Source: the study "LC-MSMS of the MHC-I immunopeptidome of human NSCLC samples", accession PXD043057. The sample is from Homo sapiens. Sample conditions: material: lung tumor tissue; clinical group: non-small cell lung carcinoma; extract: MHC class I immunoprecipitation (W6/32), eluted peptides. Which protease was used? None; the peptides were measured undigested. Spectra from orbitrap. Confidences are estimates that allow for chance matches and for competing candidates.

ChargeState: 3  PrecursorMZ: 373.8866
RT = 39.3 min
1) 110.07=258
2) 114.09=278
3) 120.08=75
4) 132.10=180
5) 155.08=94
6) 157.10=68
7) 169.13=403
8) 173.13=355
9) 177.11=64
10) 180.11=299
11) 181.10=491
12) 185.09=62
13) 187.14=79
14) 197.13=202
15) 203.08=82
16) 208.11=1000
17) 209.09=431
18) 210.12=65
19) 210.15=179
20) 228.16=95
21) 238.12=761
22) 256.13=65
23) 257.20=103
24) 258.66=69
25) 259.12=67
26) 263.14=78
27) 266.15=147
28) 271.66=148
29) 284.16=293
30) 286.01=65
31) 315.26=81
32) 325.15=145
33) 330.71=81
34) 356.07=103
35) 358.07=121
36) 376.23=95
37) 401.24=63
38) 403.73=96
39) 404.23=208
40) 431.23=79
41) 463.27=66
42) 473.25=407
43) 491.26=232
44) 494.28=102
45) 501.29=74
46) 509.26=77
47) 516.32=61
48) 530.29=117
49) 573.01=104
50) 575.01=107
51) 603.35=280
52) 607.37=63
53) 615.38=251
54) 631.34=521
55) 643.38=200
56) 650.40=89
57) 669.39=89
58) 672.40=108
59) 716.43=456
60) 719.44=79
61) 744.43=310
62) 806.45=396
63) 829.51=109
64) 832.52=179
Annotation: 110.07 immonium H; 114.09 y1-H2O; 132.10 y1; 187.14 a2; 197.13 b2-H2O; 263.14 y2; 403.73 y6²⁺; 607.37 b5; 669.39 y5; 716.43 a6; 744.43 b6; 806.45 y6
Peptide matches:
1) ITVHRHLML, almost certain, 99%
Molecular formula: C50H86N16O11S
Calculated monoisotopic mass: 1118.6383 Da
Matched intensity: 21%
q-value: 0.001
Protein match: X-ray repair cross-complementing protein 5 (XRCC5, P13010)
Residues: 77-85
Taxon: Homo sapiens
Residues whose order the peaks leave open: I1-V3